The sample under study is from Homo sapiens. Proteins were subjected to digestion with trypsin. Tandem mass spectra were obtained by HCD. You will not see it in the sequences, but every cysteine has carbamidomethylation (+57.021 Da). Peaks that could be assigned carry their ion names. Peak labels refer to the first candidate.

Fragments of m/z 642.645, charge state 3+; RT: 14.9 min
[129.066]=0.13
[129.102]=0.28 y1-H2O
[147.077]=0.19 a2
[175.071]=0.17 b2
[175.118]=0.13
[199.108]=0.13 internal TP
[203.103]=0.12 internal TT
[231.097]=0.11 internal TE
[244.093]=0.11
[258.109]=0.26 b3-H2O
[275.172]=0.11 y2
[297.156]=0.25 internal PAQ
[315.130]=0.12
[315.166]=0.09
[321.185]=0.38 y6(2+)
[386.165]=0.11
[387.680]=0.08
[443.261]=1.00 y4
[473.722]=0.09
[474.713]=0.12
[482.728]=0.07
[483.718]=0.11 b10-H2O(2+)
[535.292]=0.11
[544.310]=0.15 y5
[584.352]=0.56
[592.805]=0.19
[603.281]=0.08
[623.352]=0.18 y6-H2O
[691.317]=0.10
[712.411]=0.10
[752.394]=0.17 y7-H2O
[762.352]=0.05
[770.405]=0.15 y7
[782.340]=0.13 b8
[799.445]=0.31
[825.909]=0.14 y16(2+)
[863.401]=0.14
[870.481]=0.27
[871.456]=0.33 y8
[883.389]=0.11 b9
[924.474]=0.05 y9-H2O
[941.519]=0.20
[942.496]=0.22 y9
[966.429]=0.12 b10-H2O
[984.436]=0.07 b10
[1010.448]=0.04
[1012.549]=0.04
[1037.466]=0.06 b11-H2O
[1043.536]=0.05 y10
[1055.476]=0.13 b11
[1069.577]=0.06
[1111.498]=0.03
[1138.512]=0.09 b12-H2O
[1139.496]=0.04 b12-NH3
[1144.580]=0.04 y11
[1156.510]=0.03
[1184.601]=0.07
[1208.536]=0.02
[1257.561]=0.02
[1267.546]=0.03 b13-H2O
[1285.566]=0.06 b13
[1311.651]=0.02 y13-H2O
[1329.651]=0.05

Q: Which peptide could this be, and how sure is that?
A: SSTPSHGQTTATEPTPAQK
Estimated probability: 0.99
Also possible: nothing close